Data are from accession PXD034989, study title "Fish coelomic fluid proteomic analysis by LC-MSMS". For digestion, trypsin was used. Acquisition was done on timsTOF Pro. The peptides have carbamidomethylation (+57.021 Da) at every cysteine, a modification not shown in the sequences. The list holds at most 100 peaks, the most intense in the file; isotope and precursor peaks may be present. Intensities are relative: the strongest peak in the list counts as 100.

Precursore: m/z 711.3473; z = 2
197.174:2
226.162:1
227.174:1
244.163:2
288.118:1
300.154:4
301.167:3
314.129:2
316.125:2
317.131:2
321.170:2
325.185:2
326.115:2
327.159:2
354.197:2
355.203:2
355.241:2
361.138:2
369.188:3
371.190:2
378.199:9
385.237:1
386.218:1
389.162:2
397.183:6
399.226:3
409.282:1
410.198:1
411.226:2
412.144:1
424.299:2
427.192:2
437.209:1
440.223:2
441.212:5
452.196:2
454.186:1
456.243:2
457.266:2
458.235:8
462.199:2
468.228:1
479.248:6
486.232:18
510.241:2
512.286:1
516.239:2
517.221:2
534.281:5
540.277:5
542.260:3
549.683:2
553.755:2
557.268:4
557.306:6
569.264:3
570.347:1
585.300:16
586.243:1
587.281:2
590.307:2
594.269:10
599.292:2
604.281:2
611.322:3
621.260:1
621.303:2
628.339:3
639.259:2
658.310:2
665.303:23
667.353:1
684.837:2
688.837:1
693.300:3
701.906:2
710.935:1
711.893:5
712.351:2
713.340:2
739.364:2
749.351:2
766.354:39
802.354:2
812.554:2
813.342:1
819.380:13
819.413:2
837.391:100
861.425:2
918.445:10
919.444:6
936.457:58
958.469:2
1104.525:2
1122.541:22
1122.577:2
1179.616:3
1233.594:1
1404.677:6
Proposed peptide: GLEWVATADTGSSK
Estimated confidence: 99%
Alternatives: none found
Elemental formula: C61H96N16O23; Mass error: -2.4 ppm; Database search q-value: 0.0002
Ion assignments: y9 (837.391), y10 (936.457), y8 (766.354), y7 (665.303), y11 (1122.541), b4 (486.232), b5 (585.300), y9-H2O (819.380), y10-H2O (918.445), y6 (594.269), y4 (378.199), a4 (458.235), y10-H2O isotope (919.444), y5 (479.248), a5 (557.306), b3 (300.154), int EW (316.125), y11-H2O (1104.525), int TADT (389.162), int TAD (288.118), y9-H2O^2 (410.198)